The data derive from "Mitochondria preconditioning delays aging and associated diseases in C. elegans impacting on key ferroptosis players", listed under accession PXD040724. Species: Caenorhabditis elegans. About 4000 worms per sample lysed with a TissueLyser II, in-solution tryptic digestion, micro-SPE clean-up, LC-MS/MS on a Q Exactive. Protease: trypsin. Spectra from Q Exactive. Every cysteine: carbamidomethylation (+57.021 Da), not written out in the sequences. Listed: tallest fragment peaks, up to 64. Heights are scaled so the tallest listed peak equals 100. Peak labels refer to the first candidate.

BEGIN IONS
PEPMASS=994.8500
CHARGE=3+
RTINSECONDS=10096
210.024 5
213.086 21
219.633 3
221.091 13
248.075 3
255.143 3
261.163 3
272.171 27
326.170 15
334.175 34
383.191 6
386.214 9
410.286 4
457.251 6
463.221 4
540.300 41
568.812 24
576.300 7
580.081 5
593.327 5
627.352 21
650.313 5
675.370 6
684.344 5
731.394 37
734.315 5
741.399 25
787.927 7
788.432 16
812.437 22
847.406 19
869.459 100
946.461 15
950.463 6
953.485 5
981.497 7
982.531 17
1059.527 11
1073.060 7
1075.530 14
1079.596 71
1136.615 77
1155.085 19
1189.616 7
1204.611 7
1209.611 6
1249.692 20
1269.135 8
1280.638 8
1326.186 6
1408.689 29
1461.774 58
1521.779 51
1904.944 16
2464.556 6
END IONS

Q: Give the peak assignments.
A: {"272.171": "y2+", "386.214": "y3+", "457.251": "y4+", "627.352": "y6+", "741.399": "y7+", "812.437": "y8+", "869.459": "y9+", "982.531": "y10+", "1079.596": "y11+", "540.300": "y11++", "1136.615": "y12+", "568.812": "y12++", "1249.692": "y13+", "1461.774": "y15+", "731.394": "y15++", "787.927": "y16++", "1073.060": "y21++", "221.091": "b2+", "334.175": "b3+", "576.300": "b5+", "675.370": "b6+", "1280.638": "b11+", "1408.689": "b12+", "1521.779": "b13+", "255.143": "y2-NH3+", "213.086": "PD internal", "326.170": "LPD internal", "383.191": "PDLG internal", "593.327": "PDLGPI internal"}

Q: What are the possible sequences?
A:
  GYILEVYGTHFQLPDLGPIGANGLANPR 99%

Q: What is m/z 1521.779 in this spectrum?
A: The peak at m/z 1521.779 comes from b13+, that is, the first 13 residues (GYILEVYGTHFQL), charge 1+.

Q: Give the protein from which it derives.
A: Homogentisate 1,2-dioxygenase (hgo-1, Q9Y041), residues 201 to 228.

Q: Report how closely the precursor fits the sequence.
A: With a calculated m/z of 994.8539, the error comes to -3.9 ppm.